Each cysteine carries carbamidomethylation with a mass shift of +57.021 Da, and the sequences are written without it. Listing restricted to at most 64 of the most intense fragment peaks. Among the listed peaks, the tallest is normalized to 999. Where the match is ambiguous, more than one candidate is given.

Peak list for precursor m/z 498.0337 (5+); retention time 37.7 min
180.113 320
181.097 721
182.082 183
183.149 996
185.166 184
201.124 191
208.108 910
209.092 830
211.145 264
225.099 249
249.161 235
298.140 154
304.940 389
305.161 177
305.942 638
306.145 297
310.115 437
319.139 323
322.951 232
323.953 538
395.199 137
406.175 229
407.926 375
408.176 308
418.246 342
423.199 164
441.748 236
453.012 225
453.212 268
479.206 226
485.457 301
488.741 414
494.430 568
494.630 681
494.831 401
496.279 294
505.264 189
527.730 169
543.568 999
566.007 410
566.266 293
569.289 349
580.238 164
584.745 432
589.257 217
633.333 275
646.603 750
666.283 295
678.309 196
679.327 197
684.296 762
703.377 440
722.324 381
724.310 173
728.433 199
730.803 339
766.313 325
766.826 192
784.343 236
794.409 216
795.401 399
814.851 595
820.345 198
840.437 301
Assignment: QPPLLGDHPAEYGGPHGGYHSHY
Probability correct: 99%
Elemental formula: C113H152N32O33 | Bond coverage: 15 of 22 | Protein: Heterogeneous nuclear ribonucleoprotein L (HNRNPL, P14866) | Protein positions: 306-328
Labelled peaks:
182.082 y(1)
183.149 int. PL-CO
208.108 b(2)-H2O
209.092 b(2)-NH3
211.145 int. PL
225.099 int. HS
298.140 int. PAE
305.161 b(3)-H2O
306.145 b(3)-NH3
310.115 int. GDH
319.139 y(2)
406.175 y(3)
418.246 b(4)-H2O
423.199 int. LGDH
453.012 y(21)⁵⁺
453.212 y(21)⁵⁺ M+1
479.206 y(8)²⁺
494.430 parent-H2O⁵⁺
494.630 parent-NH3⁵⁺
494.831 parent-NH3⁵⁺ M+1
496.279 int. PLLGD
505.264 b(10)-NH3²⁺
527.730 y(9)²⁺
543.568 y(15)³⁺
569.289 b(11)-H2O²⁺
584.745 y(11)²⁺
589.257 y(16)³⁺
633.333 int. PLLGDH
646.603 y(18)³⁺
666.283 y(12)²⁺
679.327 b(13)-H2O²⁺
684.296 y(19)³⁺
703.377 b(7)-H2O
730.803 y(13)²⁺
766.313 y(14)²⁺
814.851 y(15)²⁺
820.345 y(7)
840.437 b(8)-H2O

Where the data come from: Organism(s): Homo sapiens. Fragmentation type: HCD.